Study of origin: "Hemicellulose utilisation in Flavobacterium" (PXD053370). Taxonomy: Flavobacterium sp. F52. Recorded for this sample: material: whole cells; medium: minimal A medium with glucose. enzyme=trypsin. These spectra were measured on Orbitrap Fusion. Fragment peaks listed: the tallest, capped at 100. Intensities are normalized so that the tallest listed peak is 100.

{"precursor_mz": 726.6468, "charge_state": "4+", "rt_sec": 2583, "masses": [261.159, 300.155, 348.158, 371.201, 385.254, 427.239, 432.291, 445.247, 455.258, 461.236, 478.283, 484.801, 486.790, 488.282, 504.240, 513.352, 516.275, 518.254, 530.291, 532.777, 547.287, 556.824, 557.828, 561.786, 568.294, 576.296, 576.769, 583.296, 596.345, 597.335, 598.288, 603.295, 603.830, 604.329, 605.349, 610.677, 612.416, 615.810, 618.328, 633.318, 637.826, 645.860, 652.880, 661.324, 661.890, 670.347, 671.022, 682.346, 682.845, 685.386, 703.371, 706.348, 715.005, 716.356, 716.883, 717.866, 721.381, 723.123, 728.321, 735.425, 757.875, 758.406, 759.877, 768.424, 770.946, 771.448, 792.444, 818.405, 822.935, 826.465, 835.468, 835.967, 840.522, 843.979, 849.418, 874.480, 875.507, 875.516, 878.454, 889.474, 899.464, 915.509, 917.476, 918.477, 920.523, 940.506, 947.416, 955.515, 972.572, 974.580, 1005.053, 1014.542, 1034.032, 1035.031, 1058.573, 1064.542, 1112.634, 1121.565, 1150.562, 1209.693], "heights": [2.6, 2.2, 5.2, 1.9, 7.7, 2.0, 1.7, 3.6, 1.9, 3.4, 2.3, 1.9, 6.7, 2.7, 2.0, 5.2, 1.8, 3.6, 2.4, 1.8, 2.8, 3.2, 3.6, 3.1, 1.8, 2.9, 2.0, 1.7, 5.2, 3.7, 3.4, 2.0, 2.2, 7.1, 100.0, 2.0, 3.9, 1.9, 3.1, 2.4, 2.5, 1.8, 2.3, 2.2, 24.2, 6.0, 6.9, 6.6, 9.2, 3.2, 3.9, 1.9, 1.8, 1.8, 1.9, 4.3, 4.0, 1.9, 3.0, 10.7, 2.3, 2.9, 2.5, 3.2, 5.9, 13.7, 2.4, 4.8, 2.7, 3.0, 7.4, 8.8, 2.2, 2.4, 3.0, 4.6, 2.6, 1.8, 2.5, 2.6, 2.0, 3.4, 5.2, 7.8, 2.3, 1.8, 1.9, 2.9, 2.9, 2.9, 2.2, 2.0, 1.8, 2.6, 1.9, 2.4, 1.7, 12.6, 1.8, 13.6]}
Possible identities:
#1 TKGGM(+15.99)IVDVFGIEAFLPGSQIDVKPIR 99%
Modified residues: oxidation on M5
Calculated monoisotopic mass: 2902.5627 Da
Precursor error: -1.6 ppm
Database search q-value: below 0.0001
Measured neutral mass: 2902.558 Da
Order taken from the database: T1-V7, G18-S19, I21-D22, P25-R27
Peak identities:
* 261.16 = int(FL)
* 300.16 = int(GIE)
* 385.25 = y3
* 461.24 = int(VDVF)
* 484.80 = y8(2+)
* 513.35 = y4
* 532.78 = b10(2+)
* 556.82 = y10(2+)
* 596.35 = y11-H2O(2+)
* 605.35 = y11(2+)
* 612.42 = y5
* 652.88 = y12-H2O(2+)
* 661.89 = y12(2+)
* 682.35 = b13(2+)
* 682.85 = b13(2+) M+1
* 703.37 = b7
* 717.87 = b14(2+)
* 735.43 = y13(2+)
* 770.95 = y14(2+)
* 818.41 = b8
* 826.47 = y15-H2O(2+)
* 835.47 = y15(2+)
* 835.97 = y15(2+) M+1
* 840.52 = y7
* 889.47 = a9
* 899.46 = b9-H2O
* 917.48 = b9
* 920.52 = y17(2+)
* 1064.54 = b10
* 1112.63 = y10
* 1121.57 = b11
* 1209.69 = y11